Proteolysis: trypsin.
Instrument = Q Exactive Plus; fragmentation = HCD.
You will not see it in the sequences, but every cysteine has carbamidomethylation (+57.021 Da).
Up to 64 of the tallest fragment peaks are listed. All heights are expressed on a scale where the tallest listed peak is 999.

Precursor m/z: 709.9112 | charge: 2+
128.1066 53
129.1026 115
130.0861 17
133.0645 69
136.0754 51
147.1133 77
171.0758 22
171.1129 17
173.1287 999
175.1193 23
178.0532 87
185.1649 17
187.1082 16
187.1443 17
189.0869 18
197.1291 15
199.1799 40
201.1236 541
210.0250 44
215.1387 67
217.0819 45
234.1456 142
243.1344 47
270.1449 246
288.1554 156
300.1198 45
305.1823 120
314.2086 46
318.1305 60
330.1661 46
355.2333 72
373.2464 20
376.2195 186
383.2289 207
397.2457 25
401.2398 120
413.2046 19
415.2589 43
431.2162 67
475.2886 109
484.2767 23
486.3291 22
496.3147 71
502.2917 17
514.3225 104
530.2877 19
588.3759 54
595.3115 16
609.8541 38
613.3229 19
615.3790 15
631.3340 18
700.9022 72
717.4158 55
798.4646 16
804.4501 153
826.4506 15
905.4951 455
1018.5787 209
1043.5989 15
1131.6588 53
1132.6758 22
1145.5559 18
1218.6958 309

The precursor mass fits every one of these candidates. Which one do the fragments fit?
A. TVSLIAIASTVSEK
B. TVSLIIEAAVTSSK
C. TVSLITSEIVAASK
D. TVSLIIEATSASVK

Answer: C
b and y ions matched: 10 for A, 11 for B, 18 for C and 10 for D.

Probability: 99%
Interpreted peaks: y1-H2O (129.1026); y1-NH3 (130.0861); y1 (147.1133); int(TS-H2O) (171.0758); int(VA) (171.1129); a2 (173.1287); int(VS) (187.1082); int(IT-CO) (187.1443); int(TS) (189.0869); int(IT-H2O) (197.1291); b2 (201.1236); int(IT) (215.1387); int(SE) (217.0819); y2 (234.1456); int(EI) (243.1344); b3-H2O (270.1449); b3 (288.1554); int(TSE-H2O) (300.1198); y3 (305.1823); int(SLI) (314.2086); int(TSE) (318.1305); int(SEI) (330.1661); int(IVAA) (355.2333); a4 (373.2464); y4 (376.2195); b4-H2O (383.2289); b4 (401.2398); int(SLIT) (415.2589); int(ITSE) (431.2162); y5 (475.2886); a5 (486.3291); b5-H2O (496.3147); b5 (514.3225); y6 (588.3759); y12²⁺ (609.8541); p-H2O²⁺ (700.9022); y7 (717.4158); y8 (804.4501); y9 (905.4951); y10 (1018.5787); b10 (1043.5989); y11 (1131.6588); y12 (1218.6958)